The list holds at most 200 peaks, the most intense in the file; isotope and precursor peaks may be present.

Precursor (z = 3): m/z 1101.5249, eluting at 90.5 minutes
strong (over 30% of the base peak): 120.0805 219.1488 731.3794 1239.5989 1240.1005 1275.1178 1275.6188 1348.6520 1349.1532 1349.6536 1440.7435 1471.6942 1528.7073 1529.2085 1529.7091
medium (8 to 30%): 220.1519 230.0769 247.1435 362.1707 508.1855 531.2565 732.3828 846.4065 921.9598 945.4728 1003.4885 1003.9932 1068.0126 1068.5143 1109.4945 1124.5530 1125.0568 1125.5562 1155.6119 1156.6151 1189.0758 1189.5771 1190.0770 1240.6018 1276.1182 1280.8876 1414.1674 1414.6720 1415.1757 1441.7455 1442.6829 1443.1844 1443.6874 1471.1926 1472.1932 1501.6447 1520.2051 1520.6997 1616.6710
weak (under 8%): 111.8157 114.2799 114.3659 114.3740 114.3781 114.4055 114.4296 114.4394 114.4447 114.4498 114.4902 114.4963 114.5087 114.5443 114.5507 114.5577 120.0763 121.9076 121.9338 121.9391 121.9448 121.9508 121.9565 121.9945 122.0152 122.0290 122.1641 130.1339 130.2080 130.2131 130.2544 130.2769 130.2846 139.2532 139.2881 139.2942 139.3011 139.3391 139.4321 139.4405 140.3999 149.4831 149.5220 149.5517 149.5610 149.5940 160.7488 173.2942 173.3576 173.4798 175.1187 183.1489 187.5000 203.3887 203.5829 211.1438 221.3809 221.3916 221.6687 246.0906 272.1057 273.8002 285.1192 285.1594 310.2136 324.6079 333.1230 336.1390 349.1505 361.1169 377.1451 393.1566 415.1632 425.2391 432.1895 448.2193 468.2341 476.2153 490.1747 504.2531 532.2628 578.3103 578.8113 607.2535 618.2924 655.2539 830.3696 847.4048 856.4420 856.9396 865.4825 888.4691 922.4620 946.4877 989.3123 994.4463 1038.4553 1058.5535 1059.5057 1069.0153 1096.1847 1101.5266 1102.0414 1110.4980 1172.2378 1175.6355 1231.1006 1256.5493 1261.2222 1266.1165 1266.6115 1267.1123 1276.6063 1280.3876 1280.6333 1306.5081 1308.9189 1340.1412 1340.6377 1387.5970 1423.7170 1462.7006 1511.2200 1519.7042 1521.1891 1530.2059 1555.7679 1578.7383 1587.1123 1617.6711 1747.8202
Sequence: FVDGGMFATELEYMRDPSTPLVDLNSNQR
Chance of being right: 99%
Molecular formula: C143H220N38O48S2
Monoisotopic mass: 3301.5384 Da
Mass error: +4.4 ppm
Explained intensity: 82%
Bond coverage: 23 of 28
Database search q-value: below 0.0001
Precursor neutral mass: 3301.553 Da
Peak annotations:
120.08	imm F
175.12	y1
183.15	internal-PL-CO
211.14	internal-PL
219.15	a2
220.15	a2 M+1
230.08	internal-DGG
246.09	internal-GGM
247.14	b2
310.21	internal-PLV
336.14	internal-GMF
361.12	internal-DGGM
362.17	b3
393.16	internal-GGMF
425.24	internal-PLVD
448.22	a5
476.22	b5
504.25	y4
578.31	y10^2
578.81	y10^2 M+1
607.25	b6
618.29	y5
731.38	y6
732.38	y6 M+1
846.41	y7
847.40	y7 M+1
856.44	y15^2
856.94	y15^2 M+1
921.96	y16^2
922.46	y16^2 M+1
945.47	y8
1003.49	y17^2
1003.99	y17^2 M+1
1058.55	y9
1059.51	y18-NH3^2
1068.01	y18^2
1068.51	y18^2 M+1
1069.02	y18^2 M+2
1101.53	precursor^3
1124.55	y19^2
1125.06	y19^2 M+1
1125.56	y19^2 M+2
1155.61	y10
1156.62	y10 M+1
1189.08	y20^2
1189.58	y20^2 M+1
1190.08	y20^2 M+2
1239.60	y21^2
1240.10	y21^2 M+1
1240.60	y21^2 M+2
1266.12	y22-H2O^2
1266.61	y22-H2O^2 M+1
1267.11	y22-H2O^2 M+2
1275.12	y22^2
1275.62	y22^2 M+1
1276.12	y22^2 M+2
1340.14	y23-NH3^2
1340.64	y23-NH3^2 M+1
1348.65	y23^2
1349.15	y23^2 M+1
1349.65	y23^2 M+2
1414.17	y24^2
1414.67	y24^2 M+1
1415.18	y24^2 M+2
1423.72	y13-NH3
1440.74	y13
1441.75	y13 M+1
1442.68	y25^2
1443.18	y25^2 M+1
1443.69	y25^2 M+2
1471.19	y26^2
1471.69	y26^2 M+1
1472.19	y26^2 M+2
1519.70	y27-H2O^2
1520.21	y27-NH3^2
1520.70	y27-NH3^2 M+1
1521.19	y27-NH3^2 M+2
1528.71	y27^2
1529.21	y27^2 M+1
1529.71	y27^2 M+2
1530.21	y27^2 M+3
1555.77	y14

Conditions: Sample: Homo sapiens. Conditions of this sample: strain: U2OS; material: cells; genotype: overexpression of TMEM55B-GFP; extract: GFP immunoprecipitation, gel bands. The sample was digested using trypsin. The fragmentation method was HCD, and the measurements were made on Orbitrap Fusion Lumos.